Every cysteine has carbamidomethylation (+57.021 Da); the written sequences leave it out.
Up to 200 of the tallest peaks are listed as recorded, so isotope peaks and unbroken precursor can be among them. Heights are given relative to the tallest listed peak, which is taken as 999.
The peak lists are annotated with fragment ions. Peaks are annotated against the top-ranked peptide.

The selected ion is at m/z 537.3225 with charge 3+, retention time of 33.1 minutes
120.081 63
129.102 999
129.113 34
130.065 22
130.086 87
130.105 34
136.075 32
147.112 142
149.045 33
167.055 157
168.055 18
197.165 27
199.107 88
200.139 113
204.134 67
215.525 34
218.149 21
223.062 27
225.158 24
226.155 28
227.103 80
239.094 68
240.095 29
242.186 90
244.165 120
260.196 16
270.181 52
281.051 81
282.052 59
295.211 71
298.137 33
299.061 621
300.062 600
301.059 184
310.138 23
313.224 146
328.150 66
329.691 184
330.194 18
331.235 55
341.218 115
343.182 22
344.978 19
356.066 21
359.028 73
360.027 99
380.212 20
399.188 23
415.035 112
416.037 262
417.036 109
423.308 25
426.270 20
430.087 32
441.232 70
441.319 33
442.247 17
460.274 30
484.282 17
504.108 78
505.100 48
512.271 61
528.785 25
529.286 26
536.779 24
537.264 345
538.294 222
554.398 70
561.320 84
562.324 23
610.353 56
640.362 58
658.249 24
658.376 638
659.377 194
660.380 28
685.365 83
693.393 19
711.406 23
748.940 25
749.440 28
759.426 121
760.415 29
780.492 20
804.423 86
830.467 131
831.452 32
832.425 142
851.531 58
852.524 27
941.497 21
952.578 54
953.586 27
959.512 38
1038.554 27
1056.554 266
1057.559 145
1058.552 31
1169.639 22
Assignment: unknown

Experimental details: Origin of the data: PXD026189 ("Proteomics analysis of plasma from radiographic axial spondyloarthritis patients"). Species of origin: Homo sapiens. Recorded for this sample: material: depleted plasma; time: baseline; treatment: none (pre-treatment); clinical group: axial spondyloarthritis, non-responder. The digest was prepared with trypsin. Tandem mass spectra were obtained on Q Exactive HF.